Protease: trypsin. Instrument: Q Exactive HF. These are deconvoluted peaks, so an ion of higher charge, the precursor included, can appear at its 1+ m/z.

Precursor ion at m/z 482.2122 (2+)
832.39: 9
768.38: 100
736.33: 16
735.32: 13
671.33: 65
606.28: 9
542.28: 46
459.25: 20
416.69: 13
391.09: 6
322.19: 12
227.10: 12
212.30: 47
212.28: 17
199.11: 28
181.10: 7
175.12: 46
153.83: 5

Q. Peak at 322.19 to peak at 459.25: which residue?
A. Gap: 137.06 | Match: histidine (H) | Residue mass: 137.06

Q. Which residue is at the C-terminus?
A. Arginine (R)

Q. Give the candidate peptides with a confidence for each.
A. MPEM(+15.99)HFR, 99%

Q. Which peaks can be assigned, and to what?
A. 175.12 [y1] | 322.19 [y2] | 416.69 [y6++] | 459.25 [y3] | 542.28 [y4-CH4SO] | 606.28 [y4] | 671.33 [y5-CH4SO] | 735.32 [y5] | 768.38 [y6-CH4SO] | 832.39 [y6]

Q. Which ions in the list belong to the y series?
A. y1, y2, y3, y4, y5 and y6.